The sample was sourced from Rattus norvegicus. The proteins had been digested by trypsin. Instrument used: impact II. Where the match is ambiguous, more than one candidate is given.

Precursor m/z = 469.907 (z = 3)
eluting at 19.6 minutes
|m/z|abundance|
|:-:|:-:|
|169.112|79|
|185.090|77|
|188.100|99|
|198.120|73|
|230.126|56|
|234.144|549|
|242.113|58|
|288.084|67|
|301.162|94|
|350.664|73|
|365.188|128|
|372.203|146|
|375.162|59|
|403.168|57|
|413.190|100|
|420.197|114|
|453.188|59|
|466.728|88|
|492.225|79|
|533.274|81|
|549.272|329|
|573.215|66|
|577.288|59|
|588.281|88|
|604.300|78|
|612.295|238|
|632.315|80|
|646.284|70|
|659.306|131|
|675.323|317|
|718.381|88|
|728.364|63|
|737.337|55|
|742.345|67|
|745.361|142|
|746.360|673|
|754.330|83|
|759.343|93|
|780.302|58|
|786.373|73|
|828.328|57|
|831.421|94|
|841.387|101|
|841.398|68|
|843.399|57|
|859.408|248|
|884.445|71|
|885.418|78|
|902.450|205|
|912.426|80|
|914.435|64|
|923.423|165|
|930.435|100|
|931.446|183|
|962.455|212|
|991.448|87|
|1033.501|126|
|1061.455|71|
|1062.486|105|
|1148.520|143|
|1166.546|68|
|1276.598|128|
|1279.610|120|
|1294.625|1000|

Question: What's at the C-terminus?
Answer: The residue is lysine (K).

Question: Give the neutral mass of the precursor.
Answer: Subtract 1.00728 from the m/z and multiply the result by 3: 1406.699 Da.

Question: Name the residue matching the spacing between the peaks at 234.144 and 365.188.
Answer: The distance between the peaks is 131.044, which fits the residue mass of methionine (M), 131.040.

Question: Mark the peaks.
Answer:
y2: 234.144
y3: 365.188
y5: 549.272
y8: 923.423
y11^2+: 612.295
y12: 1294.625
y6-NH3: 646.284
y9-NH3: 1062.486
y12-H2O: 1276.598
b7-NH3: 728.364
int SGR: 301.162
int PSMS: 403.168

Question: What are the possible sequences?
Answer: IASGRPYNPSMSK (confidence 0.98)

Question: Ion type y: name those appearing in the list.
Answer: y2, y3, y5, y8, y11 and y12.

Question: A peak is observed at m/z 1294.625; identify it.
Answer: At m/z 1294.625 the ion is y12, which denotes the last 12 residues (ASGRPYNPSMSK), charge 1+.

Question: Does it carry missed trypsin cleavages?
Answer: No missed sites.

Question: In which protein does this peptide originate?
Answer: Betaine--homocysteine S-methyltransferase 1 (Bhmt, O09171), residues 357 to 369 (not unique: other genes encoding it, 1).